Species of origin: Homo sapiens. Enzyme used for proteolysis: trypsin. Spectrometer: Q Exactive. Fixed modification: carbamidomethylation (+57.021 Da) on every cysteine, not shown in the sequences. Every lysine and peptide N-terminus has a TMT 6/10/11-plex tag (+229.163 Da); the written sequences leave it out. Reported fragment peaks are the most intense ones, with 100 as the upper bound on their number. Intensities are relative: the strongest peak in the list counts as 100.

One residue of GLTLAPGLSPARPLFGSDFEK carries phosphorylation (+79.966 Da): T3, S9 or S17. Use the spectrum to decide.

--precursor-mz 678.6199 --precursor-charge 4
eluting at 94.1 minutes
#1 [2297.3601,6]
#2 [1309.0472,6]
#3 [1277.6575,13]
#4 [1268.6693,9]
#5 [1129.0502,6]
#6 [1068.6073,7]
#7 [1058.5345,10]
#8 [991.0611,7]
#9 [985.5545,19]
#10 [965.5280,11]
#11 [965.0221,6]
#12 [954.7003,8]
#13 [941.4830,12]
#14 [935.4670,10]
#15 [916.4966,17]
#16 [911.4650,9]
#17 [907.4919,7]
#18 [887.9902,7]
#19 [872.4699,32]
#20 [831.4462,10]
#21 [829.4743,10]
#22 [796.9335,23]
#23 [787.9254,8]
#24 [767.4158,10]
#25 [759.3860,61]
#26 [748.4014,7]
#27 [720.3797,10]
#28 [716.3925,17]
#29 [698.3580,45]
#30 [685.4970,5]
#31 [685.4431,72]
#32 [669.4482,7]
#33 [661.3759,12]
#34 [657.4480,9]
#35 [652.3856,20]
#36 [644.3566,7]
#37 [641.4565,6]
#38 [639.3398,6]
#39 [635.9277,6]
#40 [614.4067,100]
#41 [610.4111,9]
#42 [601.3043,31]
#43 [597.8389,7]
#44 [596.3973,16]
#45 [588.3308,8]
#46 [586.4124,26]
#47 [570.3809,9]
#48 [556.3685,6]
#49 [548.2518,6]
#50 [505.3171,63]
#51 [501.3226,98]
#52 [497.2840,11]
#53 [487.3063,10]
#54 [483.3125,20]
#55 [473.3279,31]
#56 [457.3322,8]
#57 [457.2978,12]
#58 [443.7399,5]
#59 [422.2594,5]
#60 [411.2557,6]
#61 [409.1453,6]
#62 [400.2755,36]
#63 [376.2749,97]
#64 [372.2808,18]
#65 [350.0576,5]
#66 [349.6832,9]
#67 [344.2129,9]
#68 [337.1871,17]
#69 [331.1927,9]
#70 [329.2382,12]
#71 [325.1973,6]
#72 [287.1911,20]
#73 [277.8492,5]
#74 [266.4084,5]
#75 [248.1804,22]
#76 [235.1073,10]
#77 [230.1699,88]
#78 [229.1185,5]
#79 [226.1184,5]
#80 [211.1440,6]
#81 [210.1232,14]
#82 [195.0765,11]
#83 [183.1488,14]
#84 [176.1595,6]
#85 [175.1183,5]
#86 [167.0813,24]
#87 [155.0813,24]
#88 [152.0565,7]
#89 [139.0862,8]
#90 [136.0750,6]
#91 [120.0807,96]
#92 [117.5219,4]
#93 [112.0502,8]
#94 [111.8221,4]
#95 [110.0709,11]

The ions b3 at 501.3226, b4 at 614.4067 and b5 at 685.4431 fit S9 and not T3. With the modification on S9 there is a fit to y12 2+ at 796.9335, y7 at 1058.5345 and y9 at 1268.6693; with it on S17 there is not. The site is S9: GLTLAPGLS[Phospho]PARPLFGSDFEK.

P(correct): 0.99
Peak annotations: 120.0807 = Imm-F, 155.0813 = int(PG), 183.1488 = int(PL-CO), 211.1440 = int(PL), 226.1184 = int(APG), 230.1699 = whole tag, 287.1911 = b1, 325.1973 = int(PAR), 372.2808 = a2, 376.2749 = y1, 400.2755 = b2, 473.3279 = a3, 483.3125 = b3-H2O, 487.3063 = y2-H2O, 501.3226 = b3, 505.3171 = y2, 586.4124 = a4, 596.3973 = b4-H2O, 614.4067 = b4, 652.3856 = y3, 657.4480 = a5, 685.4431 = b5, 748.4014 = y11 2+, 767.4158 = y4, 787.9254 = y12-H2O 2+, 796.9335 = y12 2+, 831.4462 = y13-H3PO4 2+, 887.9902 = y14-H3PO4 2+, 911.4650 = y6, 916.4966 = y15-H3PO4 2+, 965.0221 = y16-H3PO4 2+, 965.5280 = y16-H3PO4 2+ M+1, 1058.5345 = y7, 1268.6693 = y9